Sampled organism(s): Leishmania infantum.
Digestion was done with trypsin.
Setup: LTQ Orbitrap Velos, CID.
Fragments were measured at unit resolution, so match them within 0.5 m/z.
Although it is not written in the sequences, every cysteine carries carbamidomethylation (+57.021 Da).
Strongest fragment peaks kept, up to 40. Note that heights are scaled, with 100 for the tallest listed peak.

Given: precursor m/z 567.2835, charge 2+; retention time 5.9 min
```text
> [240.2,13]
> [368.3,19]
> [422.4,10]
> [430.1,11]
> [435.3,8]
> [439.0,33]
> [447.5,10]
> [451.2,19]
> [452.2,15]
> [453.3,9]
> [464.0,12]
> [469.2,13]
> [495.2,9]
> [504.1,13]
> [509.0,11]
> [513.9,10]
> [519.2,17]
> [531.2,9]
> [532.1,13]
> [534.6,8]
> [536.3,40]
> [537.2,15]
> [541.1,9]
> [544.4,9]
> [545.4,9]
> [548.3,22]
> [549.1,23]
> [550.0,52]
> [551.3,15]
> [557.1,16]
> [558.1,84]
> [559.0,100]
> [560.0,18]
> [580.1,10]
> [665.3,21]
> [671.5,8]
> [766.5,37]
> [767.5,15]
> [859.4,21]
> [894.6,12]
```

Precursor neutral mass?
Applying (m/z − 1.00728) × 2 yields 1132.552 Da.

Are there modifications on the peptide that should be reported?
Yes: cyclisation to pyroglutamate on the N-terminus.

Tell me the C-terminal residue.
K = lysine.

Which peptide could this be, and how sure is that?
[Gln->pyro-Glu]-QQQTENFKK
Estimated probability: 99%

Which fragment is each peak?
b(2) = 240.2, b(3) = 368.3, y(3) = 422.4, y(7)-H2O++ = 439.0, b(4)-H2O = 451.2, b(4) = 469.2, y(4) = 536.3, y(4) isotope = 537.2, prec-H2O++ = 558.1, y(5) = 665.3, y(6) = 766.5, y(6) isotope = 767.5, b(7) = 859.4, y(7) = 894.6

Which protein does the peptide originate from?
Putative 60S ribosomal protein L7 (LINJ_26_0150, A4I1V4), residues 49 to 57; the same sequence is also encoded elsewhere (other genes: 2).

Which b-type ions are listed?
b2, b3, b4 and b7.

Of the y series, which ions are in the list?
y3, y4, y5, y6 and y7.